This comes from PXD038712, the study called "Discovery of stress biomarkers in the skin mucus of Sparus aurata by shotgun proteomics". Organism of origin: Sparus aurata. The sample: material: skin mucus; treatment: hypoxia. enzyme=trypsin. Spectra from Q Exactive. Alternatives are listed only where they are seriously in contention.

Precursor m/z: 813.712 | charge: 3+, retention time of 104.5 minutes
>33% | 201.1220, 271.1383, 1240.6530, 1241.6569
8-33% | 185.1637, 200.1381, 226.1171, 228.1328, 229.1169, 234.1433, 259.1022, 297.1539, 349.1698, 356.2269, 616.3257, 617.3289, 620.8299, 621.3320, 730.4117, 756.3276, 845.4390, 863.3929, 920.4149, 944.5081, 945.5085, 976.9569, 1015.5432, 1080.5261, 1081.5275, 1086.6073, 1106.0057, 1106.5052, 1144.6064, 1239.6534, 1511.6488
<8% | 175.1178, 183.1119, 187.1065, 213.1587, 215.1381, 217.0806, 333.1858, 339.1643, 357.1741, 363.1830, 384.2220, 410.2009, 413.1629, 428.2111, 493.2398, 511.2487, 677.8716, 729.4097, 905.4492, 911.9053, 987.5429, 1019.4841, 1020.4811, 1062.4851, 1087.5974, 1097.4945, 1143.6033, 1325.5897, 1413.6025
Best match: DISGNLNTLADSNAREFEEESK
Estimated confidence: 90%
Calculated monoisotopic mass: 2438.1197 Da
Matched intensity: 25%
Source protein: Metastasis associated 1 family, member 2 (MTA2, A0A671XI21)
Taxon: Sparus aurata
Observed mass: 2438.114 Da
Order not shown by the fragments: D1-I2, G4-N5, T8-L9, A10-D11, S12-E19, S21-K22
Explained peaks:
mz,ion
234.1433,y2
363.1830,y3
1325.5897,y11
1511.6488,y13
756.3276,y13++
863.3929,y15++
920.4149,y16++
976.9569,y17++
1062.4851,y19++
1106.0057,y20++
229.1169,b2
1106.5052,y9-H2O
911.9053,y16-NH3++
1097.4945,b11-NH3
201.1220,a2
259.1022,int. SGN